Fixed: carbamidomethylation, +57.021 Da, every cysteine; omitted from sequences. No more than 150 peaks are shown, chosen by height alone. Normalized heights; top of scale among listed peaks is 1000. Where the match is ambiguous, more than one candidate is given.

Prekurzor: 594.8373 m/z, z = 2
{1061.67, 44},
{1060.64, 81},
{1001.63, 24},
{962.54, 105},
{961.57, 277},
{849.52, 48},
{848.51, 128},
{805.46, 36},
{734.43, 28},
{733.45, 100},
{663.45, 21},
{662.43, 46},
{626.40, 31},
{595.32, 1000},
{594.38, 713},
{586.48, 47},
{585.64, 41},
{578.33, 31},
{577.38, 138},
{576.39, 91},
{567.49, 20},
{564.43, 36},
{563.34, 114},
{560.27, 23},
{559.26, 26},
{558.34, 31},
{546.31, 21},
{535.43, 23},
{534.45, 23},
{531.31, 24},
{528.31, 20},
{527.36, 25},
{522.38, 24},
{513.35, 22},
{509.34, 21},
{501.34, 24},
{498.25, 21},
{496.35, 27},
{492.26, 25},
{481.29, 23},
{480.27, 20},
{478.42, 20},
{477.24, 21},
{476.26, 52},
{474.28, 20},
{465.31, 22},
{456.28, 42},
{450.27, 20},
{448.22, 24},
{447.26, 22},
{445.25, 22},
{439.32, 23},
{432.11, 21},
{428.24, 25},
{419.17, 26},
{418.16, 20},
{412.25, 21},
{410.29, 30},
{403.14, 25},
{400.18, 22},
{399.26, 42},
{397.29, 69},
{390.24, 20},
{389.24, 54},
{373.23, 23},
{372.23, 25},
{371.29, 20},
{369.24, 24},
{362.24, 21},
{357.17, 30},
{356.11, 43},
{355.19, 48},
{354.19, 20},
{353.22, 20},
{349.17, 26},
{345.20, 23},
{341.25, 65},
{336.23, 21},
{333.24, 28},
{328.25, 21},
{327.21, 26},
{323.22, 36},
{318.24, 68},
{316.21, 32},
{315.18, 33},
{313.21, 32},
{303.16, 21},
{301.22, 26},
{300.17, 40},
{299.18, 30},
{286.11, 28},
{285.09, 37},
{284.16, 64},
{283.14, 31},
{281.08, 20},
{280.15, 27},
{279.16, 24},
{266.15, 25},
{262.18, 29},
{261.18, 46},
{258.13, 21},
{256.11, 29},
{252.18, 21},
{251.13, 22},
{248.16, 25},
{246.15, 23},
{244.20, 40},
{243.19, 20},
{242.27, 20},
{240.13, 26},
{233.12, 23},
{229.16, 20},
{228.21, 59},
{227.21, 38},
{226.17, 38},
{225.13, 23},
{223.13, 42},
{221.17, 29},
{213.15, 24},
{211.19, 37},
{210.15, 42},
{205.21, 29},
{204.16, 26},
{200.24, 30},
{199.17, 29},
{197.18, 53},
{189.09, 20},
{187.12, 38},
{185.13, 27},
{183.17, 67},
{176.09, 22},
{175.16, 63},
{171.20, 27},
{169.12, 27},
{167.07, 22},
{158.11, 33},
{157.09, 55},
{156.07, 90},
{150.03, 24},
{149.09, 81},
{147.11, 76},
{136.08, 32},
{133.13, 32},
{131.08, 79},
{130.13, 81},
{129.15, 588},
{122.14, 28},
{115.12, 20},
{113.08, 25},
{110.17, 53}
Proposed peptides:
1) KVLDAVSSAGNK (prob. 99%)
Mods: none | Calculated mass: 1187.6510 Da | Error: +7.6 ppm | Intensity explained: 30% | Bonds covered: 11 of 11 | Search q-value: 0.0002 | Protein: Uncharacterized protein (25N14.160, Q586K1)
Explained peaks: 129.15 y1-H2O | 147.11 y1 | 200.24 a2 | 228.21 b2 | 244.20 y2-NH3 | 261.18 y2 | 318.24 y3 | 341.25 b3 | 371.29 y4-H2O | 372.23 y4-NH3 | 389.24 y4 | 390.24 y4 M+1 | 439.32 b4-NH3 | 476.26 y5 | 477.24 y5 M+1 | 509.34 b5-H2O | 527.36 b5 | 546.31 y6-NH3 | 563.34 y6 | 564.43 y6 M+1 | 626.40 b6 | 662.43 y7 | 663.45 y7 M+1 | 733.45 y8 | 734.43 y8 M+1 | 848.51 y9 | 849.52 y9 M+1 | 961.57 y10 | 962.54 y10 M+1 | 1060.64 y11 | 1061.67 y11 M+1

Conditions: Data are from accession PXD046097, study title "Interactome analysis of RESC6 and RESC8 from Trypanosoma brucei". The sample comes from Trypanosoma brucei. The study asks how the organizer protein RESC14 shapes protein interactions within the RNA editing substrate binding complex in Trypanosoma brucei mitochondria. RESC6 and RESC8 were TurboID-tagged in a RESC14 RNAi background, biotinylated mitochondrial proteins were pulled down with streptavidin, and the parental 29-13 cells served as the negative control. Conditions of this sample: strain: procyclic form 29-13; material: mitochondrial extract; extract: streptavidin pulldown of biotinylated proteins; genotype: RESC8-TurboID, RESC14 RNAi. Digestion enzyme: trypsin. Fragmentation: HCD; instrument: Orbitrap Fusion Lumos. Low-resolution MS/MS; allow 0.5 m/z on fragment masses.